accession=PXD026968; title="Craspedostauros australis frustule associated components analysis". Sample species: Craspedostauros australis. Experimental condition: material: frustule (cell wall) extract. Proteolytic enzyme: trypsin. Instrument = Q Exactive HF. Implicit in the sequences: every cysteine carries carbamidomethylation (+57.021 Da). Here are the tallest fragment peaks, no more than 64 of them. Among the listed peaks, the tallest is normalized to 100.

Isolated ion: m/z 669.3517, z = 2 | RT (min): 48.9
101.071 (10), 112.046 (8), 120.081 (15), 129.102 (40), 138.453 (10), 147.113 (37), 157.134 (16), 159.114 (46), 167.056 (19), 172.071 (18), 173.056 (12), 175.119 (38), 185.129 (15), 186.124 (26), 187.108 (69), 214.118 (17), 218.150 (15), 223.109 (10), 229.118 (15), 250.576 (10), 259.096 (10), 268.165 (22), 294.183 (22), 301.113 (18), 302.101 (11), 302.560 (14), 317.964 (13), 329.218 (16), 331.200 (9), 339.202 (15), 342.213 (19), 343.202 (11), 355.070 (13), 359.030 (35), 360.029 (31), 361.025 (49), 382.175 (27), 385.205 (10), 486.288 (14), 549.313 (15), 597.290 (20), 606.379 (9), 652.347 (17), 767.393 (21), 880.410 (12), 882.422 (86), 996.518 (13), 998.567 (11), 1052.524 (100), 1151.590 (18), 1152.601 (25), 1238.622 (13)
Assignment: VSVGLDVASSEFK
Confidence: 99%
Next best: -
Modifications: none
Calculated mass: 1336.6874 Da
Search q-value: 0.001
Precursor neutral mass: 1336.689 Da
Peak annotations: F immonium (120.081), y1-H2O (129.102), y1 (147.113), a2 (159.114), b2 (187.108), internal LD (229.118), b3-H2O (268.165), y2 (294.183), b4 (343.202), internal VGLD (385.205), y5 (597.290), y7 (767.393), y8 (882.422), y10 (1052.524), y11 (1151.590), y11+i (1152.601), y12 (1238.622)